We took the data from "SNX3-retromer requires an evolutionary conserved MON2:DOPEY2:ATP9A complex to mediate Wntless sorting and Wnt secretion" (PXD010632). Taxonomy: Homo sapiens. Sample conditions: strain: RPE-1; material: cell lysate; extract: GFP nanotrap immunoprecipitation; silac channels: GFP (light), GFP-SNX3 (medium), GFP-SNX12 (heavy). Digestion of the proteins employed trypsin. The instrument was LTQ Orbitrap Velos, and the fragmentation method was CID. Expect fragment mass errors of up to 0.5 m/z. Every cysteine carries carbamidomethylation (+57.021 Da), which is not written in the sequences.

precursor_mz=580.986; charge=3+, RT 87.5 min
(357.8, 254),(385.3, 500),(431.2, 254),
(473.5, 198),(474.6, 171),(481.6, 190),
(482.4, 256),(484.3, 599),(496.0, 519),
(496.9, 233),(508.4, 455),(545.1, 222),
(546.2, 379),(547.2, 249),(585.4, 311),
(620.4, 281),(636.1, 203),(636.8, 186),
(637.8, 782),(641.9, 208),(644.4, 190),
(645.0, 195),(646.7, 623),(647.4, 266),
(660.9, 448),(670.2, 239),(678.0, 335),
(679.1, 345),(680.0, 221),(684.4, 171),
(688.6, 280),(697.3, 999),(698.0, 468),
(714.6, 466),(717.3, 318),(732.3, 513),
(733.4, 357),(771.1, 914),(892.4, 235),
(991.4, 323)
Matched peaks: 385.3 y3 | 484.3 y4 | 585.4 y5 | 732.3 y6 | 473.5 y8++ | 646.7 y11++ | 697.3 y12++ | 771.1 y13++ | 679.1 b12++ | 688.6 y12-H2O++ | 431.2 b4-H2O | 545.1 b5-H2O | 892.4 b8-H2O | 620.4 b11-H2O++
Peptide: EAFTNK[+8.0142]PNVFTVVTR[+10.0083]
Confidence in the match: firm
Mods: a heavy SILAC label on K6 and a heavy SILAC label on R15 | Intensity explained: 44% | Backbone bonds with an ion: 8 of 14 | Taxon: Homo sapiens | Precursor neutral mass: 1739.936 Da